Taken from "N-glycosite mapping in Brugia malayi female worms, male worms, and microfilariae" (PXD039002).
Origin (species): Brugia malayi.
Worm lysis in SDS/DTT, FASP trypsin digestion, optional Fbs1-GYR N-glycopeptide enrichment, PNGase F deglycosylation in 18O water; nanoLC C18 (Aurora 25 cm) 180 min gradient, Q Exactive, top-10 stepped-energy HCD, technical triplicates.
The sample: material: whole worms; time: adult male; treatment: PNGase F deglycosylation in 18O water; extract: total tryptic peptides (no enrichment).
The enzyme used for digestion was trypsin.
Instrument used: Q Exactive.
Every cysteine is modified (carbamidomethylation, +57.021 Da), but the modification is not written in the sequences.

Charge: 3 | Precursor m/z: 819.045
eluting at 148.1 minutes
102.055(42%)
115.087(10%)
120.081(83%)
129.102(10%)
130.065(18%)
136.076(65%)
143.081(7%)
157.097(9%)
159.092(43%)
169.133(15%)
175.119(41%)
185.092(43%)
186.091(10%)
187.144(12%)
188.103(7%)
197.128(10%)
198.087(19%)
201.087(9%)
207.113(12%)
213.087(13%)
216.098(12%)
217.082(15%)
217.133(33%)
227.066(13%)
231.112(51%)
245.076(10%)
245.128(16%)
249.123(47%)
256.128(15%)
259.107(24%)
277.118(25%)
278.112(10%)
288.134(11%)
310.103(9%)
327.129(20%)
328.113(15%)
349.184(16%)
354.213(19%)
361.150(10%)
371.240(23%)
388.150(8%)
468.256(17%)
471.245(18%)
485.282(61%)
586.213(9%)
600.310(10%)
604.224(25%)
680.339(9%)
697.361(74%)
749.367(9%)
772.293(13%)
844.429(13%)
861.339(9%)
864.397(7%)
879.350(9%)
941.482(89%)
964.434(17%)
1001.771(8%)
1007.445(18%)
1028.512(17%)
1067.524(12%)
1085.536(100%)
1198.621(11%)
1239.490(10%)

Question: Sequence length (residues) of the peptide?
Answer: 21 residues in total.

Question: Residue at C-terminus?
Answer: Arginine, written R.

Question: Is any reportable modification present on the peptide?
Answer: No, nothing to report.

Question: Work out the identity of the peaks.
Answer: 175.119 -> y1 +R; 371.240 -> y3 +PV; 485.282 -> y4 +N; 600.310 -> y5 +D; 697.361 -> y6 +P; 349.184 -> y6^2+; 844.429 -> y7 +F; 941.482 -> y8 +P; 471.245 -> y8^2+; 1028.512 -> y9 +S; 1085.536 -> y10 +G; 1198.621 -> y11 +I; 277.118 -> b2 +EF; 879.350 -> b7; 354.213 -> y3-NH3; 468.256 -> y4-NH3; 680.339 -> y6-NH3; 1067.524 -> y10-H2O; 259.107 -> b2-H2O; 388.150 -> b3-H2O; 604.224 -> b5-H2O; 861.339 -> b7-H2O; 1239.490 -> b10-H2O; 102.055 -> a1; 249.123 -> a2; 157.097 -> internal-SP-CO; 169.133 -> internal-PV-CO; 185.092 -> internal-SP; 188.103 -> internal-NT-CO; 197.128 -> internal-PV; 198.087 -> internal-NT-H2O; 213.087 -> internal-PD; 216.098 -> internal-NT; 217.082 -> internal-DT; 217.133 -> internal-PF-CO; 227.066 -> internal-ED-H2O; 245.076 -> internal-ED; 245.128 -> internal-PF; 278.112 -> internal-YN; 288.134 -> internal-TW; 327.129 -> internal-PDN; 120.081 -> F immonium; 136.076 -> Y immonium; 159.092 -> W immonium

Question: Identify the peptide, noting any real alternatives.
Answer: {"EFEDTWAYNTIGSPFPDNPVR": 0.99}

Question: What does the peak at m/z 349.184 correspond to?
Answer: The m/z 349.184 peak is y6^2+, meaning the last 6 residues (PDNPVR), charge 2+.

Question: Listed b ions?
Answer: b2 and b7.

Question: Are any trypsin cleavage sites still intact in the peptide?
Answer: There are none.

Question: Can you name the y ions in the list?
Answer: y1, y3, y4, y5, y6, y7, y8, y9, y10 and y11.